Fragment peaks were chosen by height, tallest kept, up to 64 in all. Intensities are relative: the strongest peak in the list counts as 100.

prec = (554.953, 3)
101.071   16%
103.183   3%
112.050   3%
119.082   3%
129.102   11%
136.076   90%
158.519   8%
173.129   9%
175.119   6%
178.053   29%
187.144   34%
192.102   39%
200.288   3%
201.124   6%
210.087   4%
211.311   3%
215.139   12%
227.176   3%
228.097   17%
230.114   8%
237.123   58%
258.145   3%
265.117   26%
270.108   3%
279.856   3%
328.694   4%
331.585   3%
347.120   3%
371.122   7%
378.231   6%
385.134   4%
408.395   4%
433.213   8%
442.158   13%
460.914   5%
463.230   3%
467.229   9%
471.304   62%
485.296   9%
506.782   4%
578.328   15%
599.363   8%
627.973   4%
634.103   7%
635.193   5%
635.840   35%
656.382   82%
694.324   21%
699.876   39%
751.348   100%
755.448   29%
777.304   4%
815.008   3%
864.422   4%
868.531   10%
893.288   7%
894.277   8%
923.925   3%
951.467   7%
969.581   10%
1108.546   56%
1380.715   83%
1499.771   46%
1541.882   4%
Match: YTQDGETLVGQPAKR
Est. probability: 99%
Runners-up: -
Monoisotopic mass: 1661.8373 Da; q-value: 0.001; Species: Escherichia coli; Cleavage: one end was not made by the enzyme; Stretches of unproven order: G5-E6, P12-K14
Fragment matches:
101.07	imm(Q)
136.08	imm(Y)
175.12	y1
187.14	internal TL-28
215.14	internal TL
230.11	internal TQ
237.12	a2
265.12	b2
328.69	y6^2+
378.23	y7^2+
471.30	y4
485.30	y9^2+
578.33	y11^2+
599.36	y5
635.84	y12^2+
656.38	y6
699.88	y13^2+
755.45	y7
777.30	b7-18
868.53	y8
969.58	y9
1380.72	y13-18
1499.77	y14

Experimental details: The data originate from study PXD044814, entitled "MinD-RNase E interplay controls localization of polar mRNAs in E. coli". Sample source (organism): Escherichia coli. Minicells purified and lysed; anti-GFP pull-down of MS2-GFP-bound mRNA-protein complexes; on-bead trypsin digestion, C18 stage tips; nano-UPLC (Easy-nLC1000) 240-min gradient on Q Exactive Plus, HCD; MaxQuant/Perseus analysis. Sample conditions: strain: chi1488 (minicell-producing); material: minicells (cell poles); extract: anti-GFP pull-down of MS2-GFP-bound RNA, on-bead tryptic digest. The digesting enzyme was trypsin. The instrument used was Q Exactive Plus. These are deconvoluted peaks, so an ion of higher charge, the precursor included, can appear at its 1+ m/z.